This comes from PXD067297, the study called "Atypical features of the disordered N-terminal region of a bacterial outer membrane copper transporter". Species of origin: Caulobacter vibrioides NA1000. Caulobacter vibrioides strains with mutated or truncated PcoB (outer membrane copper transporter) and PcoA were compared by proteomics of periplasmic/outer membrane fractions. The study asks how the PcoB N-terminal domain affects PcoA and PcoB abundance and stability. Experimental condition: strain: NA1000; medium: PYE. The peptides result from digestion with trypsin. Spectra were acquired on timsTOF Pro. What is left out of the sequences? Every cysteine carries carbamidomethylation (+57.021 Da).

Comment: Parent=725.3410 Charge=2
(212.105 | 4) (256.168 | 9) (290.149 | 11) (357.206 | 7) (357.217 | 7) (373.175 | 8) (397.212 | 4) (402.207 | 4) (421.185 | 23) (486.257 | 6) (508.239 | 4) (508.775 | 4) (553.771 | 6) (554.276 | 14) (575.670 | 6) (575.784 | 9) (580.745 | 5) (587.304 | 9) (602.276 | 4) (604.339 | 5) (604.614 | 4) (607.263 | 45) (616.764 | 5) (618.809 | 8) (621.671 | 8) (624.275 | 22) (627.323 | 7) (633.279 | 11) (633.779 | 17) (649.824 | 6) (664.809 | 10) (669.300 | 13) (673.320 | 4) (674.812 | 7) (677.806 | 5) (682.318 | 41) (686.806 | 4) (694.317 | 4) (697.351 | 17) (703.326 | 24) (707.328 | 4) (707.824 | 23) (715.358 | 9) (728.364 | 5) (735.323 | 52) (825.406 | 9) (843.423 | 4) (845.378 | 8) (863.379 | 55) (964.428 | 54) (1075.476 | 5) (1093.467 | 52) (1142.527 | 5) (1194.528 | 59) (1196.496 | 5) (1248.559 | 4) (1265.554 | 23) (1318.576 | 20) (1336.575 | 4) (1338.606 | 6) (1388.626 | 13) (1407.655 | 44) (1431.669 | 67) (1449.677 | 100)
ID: LAATETQQWMDR
Confidence in the match: firm
Modified residues: none; Formula: C61H96N18O21S; Theoretical neutral mass: 1448.6718 Da; Precursor error: -3.0 ppm; Cleavages seen: 10 of 11; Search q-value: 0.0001; Precursor neutral mass: 1448.667 Da; Order taken from the database: D11-R12
Annotation: 290.149 (y2), 421.185 (y3), 607.263 (y4), 735.323 (y5), 863.379 (y6), 964.428 (y7), 1093.467 (y8), 1194.528 (y9), 1265.554 (y10), 633.279 (y10 2+), 1336.575 (y11), 256.168 (b3), 357.217 (b4), 486.257 (b5), 587.304 (b6), 715.358 (b7), 843.423 (b8), 845.378 (y6-H2O), 1075.476 (y8-H2O), 624.275 (y10-H2O 2+), 1318.576 (y11-H2O), 697.351 (b7-H2O), 825.406 (b8-H2O), 1142.527 (b10-H2O), 1449.677 (precursor)